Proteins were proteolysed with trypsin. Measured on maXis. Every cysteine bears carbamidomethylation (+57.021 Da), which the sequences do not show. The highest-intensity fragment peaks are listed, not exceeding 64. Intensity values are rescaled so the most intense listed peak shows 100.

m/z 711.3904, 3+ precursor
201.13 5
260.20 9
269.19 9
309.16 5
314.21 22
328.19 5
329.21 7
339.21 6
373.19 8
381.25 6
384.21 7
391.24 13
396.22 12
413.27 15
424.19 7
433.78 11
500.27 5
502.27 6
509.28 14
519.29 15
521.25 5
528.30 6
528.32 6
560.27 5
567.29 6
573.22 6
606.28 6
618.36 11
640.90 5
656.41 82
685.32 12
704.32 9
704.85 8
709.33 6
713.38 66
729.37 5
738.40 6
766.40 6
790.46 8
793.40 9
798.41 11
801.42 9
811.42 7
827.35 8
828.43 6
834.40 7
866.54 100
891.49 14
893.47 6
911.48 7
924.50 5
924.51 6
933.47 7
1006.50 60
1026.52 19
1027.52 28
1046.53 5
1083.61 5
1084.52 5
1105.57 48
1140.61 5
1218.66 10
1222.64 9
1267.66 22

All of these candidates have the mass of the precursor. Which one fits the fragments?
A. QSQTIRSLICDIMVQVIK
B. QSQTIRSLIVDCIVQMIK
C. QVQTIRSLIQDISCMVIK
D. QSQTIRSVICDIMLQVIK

Option B: QSQTIRSLIVDCIVQMIK. Totals of matched b and y ions: 4 for A, 9 for B, 1 for C and 2 for D.

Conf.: firm, 99%
Annotated peaks:
- y2, 260.20
- y3, 391.24
- y4, 519.29
- y5, 618.36
- y7, 891.49
- y8, 1006.50
- y9, 1105.57
- y10, 1218.66
- b7, 801.42
- y4-NH3, 502.27
- internal SLI, 314.21
- internal IVD, 328.19
- internal CIV, 373.19
- internal SLIV, 413.27